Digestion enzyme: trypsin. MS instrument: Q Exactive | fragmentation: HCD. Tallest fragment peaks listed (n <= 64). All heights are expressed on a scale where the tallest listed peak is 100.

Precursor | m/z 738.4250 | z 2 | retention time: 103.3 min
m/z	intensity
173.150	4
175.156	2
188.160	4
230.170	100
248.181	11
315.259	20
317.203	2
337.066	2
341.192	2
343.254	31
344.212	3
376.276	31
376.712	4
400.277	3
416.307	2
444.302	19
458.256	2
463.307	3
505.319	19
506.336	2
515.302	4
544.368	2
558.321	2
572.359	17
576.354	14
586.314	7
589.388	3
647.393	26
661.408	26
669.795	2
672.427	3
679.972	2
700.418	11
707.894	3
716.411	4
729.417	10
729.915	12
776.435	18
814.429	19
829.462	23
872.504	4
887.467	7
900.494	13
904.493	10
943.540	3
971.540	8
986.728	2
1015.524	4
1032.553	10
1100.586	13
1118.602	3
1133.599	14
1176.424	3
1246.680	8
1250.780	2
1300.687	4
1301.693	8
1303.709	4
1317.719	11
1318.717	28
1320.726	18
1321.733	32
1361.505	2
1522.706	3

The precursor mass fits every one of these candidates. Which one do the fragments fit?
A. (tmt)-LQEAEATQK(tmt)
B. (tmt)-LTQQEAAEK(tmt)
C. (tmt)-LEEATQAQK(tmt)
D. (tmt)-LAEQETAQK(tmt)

Option B: (tmt)-LTQQEAAEK(tmt).

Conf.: near certain
Interpreted peaks: whole tag at 230.170, a1 at 315.259, b1 at 343.254, y1 at 376.276, a2 at 416.307, b2 at 444.302, y2 at 505.319, a3 at 544.368, b3 at 572.359, y3 at 576.354, y4 at 647.393, a4 at 672.427, b4 at 700.418, parent-H2O^2 at 729.417, parent-NH3^2 at 729.915, y5 at 776.435, b5 at 829.462, a6 at 872.504, y6-NH3 at 887.467, b6 at 900.494, y6 at 904.493, a7 at 943.540, b7 at 971.540, y7-NH3 at 1015.524, y7 at 1032.553, b8 at 1100.586, y8 at 1133.599